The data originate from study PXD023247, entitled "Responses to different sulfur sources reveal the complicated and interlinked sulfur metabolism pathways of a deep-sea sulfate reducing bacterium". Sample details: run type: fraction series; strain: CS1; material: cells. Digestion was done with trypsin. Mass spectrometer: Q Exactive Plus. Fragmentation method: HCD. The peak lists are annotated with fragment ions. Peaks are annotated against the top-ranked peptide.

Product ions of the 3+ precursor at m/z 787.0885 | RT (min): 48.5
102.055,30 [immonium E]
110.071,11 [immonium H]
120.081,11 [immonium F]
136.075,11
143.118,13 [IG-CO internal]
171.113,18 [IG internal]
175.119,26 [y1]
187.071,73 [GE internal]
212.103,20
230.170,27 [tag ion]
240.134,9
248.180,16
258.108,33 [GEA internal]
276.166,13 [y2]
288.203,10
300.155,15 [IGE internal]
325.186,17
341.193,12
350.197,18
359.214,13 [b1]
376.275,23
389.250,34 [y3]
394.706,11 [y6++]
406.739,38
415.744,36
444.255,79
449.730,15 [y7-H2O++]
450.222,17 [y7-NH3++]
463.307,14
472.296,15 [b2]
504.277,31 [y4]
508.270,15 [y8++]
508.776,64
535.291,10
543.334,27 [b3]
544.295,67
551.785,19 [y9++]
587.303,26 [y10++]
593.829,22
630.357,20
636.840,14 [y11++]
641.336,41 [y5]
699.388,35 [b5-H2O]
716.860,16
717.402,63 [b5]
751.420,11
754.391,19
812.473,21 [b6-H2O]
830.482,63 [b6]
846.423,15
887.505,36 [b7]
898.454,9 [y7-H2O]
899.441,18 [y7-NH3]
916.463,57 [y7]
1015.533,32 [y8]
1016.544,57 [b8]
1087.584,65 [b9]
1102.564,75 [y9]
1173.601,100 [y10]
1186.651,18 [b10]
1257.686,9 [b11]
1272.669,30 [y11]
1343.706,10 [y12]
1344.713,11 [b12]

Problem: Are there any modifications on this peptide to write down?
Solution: Yes, the peptide is modified: a TMT 6/10/11-plex tag on the N-terminus.

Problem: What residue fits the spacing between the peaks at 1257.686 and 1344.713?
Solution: Taking the difference yields 87.027, in agreement with serine (S), residue mass 87.032.

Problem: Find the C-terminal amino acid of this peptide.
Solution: Arginine (R).

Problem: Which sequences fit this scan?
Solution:
* (+229.16)-EIASSIGEAVASVQFHDITR, high, 99%

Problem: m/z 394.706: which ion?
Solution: The peak at m/z 394.706 comes from y6++, that is, the last 6 residues (FHDITR), charge 2+.

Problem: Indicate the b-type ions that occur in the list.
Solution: b1, b2, b3, b5, b6, b7, b8, b9, b10, b11 and b12.